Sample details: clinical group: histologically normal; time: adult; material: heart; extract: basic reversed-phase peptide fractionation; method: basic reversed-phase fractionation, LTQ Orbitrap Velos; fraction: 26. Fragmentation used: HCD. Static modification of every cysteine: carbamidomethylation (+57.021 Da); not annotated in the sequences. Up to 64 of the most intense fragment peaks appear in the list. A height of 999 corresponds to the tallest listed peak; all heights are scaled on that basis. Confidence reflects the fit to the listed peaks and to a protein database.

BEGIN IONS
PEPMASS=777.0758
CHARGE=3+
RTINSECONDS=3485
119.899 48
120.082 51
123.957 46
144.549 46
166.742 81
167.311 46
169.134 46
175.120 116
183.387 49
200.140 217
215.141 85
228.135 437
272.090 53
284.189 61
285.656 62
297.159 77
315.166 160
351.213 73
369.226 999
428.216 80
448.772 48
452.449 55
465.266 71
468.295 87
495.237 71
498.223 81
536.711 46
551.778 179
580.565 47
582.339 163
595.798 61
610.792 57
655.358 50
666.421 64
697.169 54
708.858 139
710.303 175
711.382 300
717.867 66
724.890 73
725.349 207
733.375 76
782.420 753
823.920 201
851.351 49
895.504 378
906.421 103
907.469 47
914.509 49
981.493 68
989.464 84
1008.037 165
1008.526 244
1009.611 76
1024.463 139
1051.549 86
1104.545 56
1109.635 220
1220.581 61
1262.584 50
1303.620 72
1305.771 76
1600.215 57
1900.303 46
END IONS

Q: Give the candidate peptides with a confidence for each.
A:
1. NISPPSEPSDPVTILAENVPPR | 0.99

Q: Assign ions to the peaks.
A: 175.120 = y1, 369.226 = y3, 468.295 = y4, 582.339 = y5, 711.382 = y6, 782.420 = y7, 895.504 = y8, 1109.635 = y10, 1008.037 = y19^2, 1051.549 = y20^2, 228.135 = b2, 315.166 = b3, 725.349 = b7, 1024.463 = b10, 1220.581 = b12, 351.213 = y3-H2O, 297.159 = b3-H2O, 1303.620 = b13-H2O, 200.140 = a2, 215.141 = TI internal, 428.216 = LAEN internal, 498.223 = PSEPS internal

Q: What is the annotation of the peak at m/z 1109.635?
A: m/z 1109.635, ion y10, the last 10 residues (TILAENVPPR), charge 1+.

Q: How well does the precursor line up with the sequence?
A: Expected m/z 777.0727; deviation +4.0 ppm.

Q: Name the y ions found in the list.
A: y1, y3, y4, y5, y6, y7, y8, y10, y19 and y20.